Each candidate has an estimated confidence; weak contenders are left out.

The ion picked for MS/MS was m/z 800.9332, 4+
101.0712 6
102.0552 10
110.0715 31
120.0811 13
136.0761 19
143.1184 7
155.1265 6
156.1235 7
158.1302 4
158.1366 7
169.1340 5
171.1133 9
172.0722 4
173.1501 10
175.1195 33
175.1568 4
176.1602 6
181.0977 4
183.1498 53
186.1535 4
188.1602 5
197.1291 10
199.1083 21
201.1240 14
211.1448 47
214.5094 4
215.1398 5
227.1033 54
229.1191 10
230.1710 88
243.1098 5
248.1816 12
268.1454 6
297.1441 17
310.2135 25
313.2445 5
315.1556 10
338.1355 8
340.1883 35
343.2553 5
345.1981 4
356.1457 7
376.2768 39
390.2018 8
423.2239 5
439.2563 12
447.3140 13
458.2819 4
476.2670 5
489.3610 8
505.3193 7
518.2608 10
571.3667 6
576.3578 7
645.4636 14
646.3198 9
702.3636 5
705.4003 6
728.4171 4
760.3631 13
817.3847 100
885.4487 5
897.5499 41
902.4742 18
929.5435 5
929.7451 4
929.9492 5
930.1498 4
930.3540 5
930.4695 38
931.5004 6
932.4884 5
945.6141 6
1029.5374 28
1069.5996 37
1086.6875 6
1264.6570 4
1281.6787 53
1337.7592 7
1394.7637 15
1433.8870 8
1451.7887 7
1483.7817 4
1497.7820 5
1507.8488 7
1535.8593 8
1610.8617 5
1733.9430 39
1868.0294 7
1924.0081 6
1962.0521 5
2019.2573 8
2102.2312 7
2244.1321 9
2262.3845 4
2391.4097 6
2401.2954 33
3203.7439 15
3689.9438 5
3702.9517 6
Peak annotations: 175.1195 y1 +R | 645.4636 y3 +LK[TMT6plex] | 897.5499 y5 +HD | 1069.5996 y7 +GD | 1281.6787 y9 +PD | 1394.7637 y10 +L | 1507.8488 y11 +I | 1733.9430 y13 +PE | 1962.0521 y15 +VE | 390.2018 b1 +[TMT6plex]-C[Carbamidomethyl] | 518.2608 b2 +Q | 646.3198 b3 +Q | 760.3631 b4 +N | 817.3847 b5 +G | 930.4695 b6 +I | 1029.5374 b7 +V | 1264.6570 y9-NH3 | 902.4742 a6 | 310.2135 internal IVP | 338.1355 internal EPE-H2O | 340.1883 internal PEI | 356.1457 internal EPE | 439.2563 internal PIVE | 101.0712 imm(Q) | 102.0552 imm(E) | 110.0715 imm(H) | 230.1710 intact tag
Possible sequences:
1. [TMT6plex]-C[Carbamidomethyl]QQNGIVPIVEPEILPDGDHDLK[TMT6plex]R (99%)
Modifications: a TMT 6/10/11-plex tag on the N-terminus, carbamidomethylation on C1 and a TMT 6/10/11-plex tag on K23
Chemical formula: C134[13C]8H232N36[15N]2O43S
Calculated monoisotopic mass: 3199.7065 Da
Share of listed intensity explained: 50%
Bond coverage: 16 of 23
Neutral mass: 3199.704 Da
Specificity: one end was not made by the enzyme

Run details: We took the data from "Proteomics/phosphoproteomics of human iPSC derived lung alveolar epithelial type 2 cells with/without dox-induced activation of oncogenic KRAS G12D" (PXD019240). The origin of the sample is Homo sapiens. The sample: strain: iPSC line with NKX2-1 GFP and SFTPC tdTomato reporters; material: iPSC-derived alveolar epithelial type 2 cells; genotype: doxycycline-inducible KRAS G12D in AAVS1; extract: whole proteome; tmt mix: doxycycline vs vehicle. Cleavage enzyme: trypsin. The data come from Q Exactive HF-X. Note that fragments of known charge are reported as if singly charged.